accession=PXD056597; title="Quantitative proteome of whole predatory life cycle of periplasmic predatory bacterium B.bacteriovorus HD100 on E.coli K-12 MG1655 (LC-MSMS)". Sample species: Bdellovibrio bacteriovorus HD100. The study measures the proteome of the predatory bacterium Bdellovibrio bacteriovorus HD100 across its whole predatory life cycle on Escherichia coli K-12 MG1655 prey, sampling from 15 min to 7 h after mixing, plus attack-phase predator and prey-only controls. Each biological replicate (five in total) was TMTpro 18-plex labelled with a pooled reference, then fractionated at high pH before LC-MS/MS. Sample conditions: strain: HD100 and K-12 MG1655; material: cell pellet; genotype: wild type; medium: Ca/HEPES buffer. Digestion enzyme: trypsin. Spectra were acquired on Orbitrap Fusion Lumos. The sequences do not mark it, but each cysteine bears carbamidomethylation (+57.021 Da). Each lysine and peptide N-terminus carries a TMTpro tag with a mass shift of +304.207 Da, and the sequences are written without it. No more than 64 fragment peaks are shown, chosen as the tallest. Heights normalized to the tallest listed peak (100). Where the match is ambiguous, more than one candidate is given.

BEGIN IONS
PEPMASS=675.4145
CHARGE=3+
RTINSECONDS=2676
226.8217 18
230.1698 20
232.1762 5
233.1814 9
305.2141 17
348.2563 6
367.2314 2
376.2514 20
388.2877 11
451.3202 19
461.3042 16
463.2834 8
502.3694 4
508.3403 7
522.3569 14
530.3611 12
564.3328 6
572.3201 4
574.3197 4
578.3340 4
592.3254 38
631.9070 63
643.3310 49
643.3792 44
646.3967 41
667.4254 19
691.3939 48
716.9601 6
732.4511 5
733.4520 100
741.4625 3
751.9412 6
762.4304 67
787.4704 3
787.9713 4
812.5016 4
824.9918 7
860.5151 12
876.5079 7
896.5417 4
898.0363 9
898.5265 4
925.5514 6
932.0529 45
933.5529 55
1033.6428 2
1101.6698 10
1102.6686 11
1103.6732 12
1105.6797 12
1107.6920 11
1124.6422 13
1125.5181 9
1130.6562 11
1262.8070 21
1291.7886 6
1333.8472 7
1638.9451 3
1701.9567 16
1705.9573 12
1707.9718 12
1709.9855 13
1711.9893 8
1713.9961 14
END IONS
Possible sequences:
1. ASEVAPKPNAK 99%
Mods: only the fixed ones | Explained intensity: 52% | Bonds covered: 8 of 10 | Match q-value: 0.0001 | From protein: Hypothetical abductin-like protein (Bd0834, Q6MPL5) | Position in protein: 455-465 | Precursor neutral mass: 2023.222 Da
Fragment ions: {"cleaved tag": 305.2141, "a1": 348.2563, "y4 2+": 367.2314, "b1": 376.2514, "y1": 451.3202, "b2": 463.2834, "int(PK-CO)": 502.3694, "y2": 522.3569, "int(PK)": 530.3611, "a3": 564.3328, "b3-H2O": 574.3197, "b3": 592.3254, "y6 2+": 631.9070, "b7 2+": 646.3967, "y7 2+": 667.4254, "b4": 691.3939, "y8 2+": 716.9601, "y4": 733.4520, "int(PKPN)": 741.4625, "b9 2+": 751.9412, "b5": 762.4304, "b10 2+": 787.4704, "b10 2+ isotope": 787.9713, "y10 2+": 824.9918, "y6": 1262.8070, "b7": 1291.7886, "y7": 1333.8472}